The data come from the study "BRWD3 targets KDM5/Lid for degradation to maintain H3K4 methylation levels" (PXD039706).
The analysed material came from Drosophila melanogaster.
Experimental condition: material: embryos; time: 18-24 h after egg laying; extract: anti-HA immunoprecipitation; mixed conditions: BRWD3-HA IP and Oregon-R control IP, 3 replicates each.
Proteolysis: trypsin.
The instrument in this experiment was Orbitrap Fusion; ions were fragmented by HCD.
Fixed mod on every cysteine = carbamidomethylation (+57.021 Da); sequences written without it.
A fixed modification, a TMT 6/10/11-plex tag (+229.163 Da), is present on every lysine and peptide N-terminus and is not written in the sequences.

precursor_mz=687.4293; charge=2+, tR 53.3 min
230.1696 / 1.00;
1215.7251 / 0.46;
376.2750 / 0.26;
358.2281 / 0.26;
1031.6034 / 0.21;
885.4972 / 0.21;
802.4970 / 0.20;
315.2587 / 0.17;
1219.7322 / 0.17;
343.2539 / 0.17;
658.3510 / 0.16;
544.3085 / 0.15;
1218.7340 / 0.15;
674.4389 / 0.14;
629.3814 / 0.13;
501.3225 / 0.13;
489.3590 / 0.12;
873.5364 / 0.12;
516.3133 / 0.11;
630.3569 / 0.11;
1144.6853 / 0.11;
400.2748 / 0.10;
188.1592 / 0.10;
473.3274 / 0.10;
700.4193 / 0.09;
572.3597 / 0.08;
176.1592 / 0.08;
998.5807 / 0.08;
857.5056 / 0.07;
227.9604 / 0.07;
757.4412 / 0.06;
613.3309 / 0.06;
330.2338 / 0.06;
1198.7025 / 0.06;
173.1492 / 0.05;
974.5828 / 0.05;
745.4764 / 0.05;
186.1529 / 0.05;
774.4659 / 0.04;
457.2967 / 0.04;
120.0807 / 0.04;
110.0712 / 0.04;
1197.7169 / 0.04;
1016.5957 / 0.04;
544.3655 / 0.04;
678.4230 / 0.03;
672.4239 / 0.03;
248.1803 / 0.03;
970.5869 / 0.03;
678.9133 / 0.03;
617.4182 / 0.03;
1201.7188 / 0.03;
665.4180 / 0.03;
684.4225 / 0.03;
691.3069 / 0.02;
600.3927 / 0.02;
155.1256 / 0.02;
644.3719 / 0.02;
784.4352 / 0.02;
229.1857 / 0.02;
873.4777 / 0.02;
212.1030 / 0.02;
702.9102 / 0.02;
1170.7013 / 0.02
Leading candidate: LGTAGAGQLK, probability 99%
Modifications: only the fixed ones
Formula: C55[13C]8H110N14[15N]2O17
Calculated monoisotopic mass: 1372.8444 Da
Mass error: -0.3 ppm
Backbone bonds with an ion: 9 of 9
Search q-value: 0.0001
Order not shown by the fragments: none
Labelled peaks: whole tag at 230.17; y_1 at 376.28; y_9 at 1031.60; b_8 at 885.50; y_6 at 802.50; a_1 at 315.26; b_1 at 343.25; y_4 at 674.44; b_5 at 629.38; b_3 at 501.32; y_2 at 489.36; y_7 at 873.54; b_2 at 400.27; a_3 at 473.33; b_6 at 700.42; b_4 at 572.36; b_9 at 998.58; a_8 at 857.51; b_7 at 757.44; y_8 at 974.58; y_5 at 745.48; a_4 at 544.37; precursor-H2O++ at 678.42; a_6 at 672.42; a_9 at 970.59; precursor-NH3++ at 678.91; y_3 at 617.42; y_3-NH3 at 600.39